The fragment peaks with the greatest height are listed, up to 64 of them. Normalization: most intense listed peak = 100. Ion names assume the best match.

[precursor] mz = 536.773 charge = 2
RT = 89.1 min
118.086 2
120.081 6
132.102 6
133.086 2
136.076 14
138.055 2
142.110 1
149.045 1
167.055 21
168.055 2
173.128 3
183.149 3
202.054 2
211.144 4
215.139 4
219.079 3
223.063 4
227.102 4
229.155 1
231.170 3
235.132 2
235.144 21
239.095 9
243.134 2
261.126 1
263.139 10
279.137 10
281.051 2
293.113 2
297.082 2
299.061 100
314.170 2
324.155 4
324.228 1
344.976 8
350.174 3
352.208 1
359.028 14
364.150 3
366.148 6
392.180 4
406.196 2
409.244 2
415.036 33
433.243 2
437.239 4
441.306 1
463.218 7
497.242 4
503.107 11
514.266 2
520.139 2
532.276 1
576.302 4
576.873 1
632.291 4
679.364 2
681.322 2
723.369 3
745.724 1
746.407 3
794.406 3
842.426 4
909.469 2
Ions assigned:
- y1+ +L, 132.102
- y2+ +M(ox), 279.137
- y3+ +A, 350.174
- y4+ +F, 497.242
- b2+ +VY, 263.139
- b3+ +E, 392.180
- b4+ +A, 463.218
- b5+ +I, 576.302
- b6+ +F, 723.369
- b7+ +A, 794.406
- y2-CH4SO+, 215.139
- y2-H2O+, 261.126
- y4-CH4SO+, 433.243
- y7-CH4SO+, 746.407
- y8-CH4SO+, 909.469
- a2+, 235.144
- int(EAI), 314.170
- int(YEA), 364.150
- int(FAM(ox)), 366.148
- imm F, 120.081
- imm Y, 136.076
Best match: VYEAIFAM(ox)L [firm, 99%]
Modifications: oxidation on M8
Molecular formula: C51H77N9O14S
Calculated mass: 1071.5311 Da
Protein: Peroxisome proliferator-activated receptor alpha (PPARA, Q07869)
Protein's organism: Homo sapiens
Measured neutral mass: 1071.531 Da
Order not fixed by the main ion series: V1-Y2

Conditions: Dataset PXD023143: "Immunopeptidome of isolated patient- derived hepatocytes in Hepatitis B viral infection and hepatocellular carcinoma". The analysed material came from Homo sapiens. Sample conditions: extract: HLA-I bound peptides (immunoprecipitation). Protease treatment was omitted before the peptides were measured. The instrument was Orbitrap Fusion Lumos, and the fragmentation method was HCD.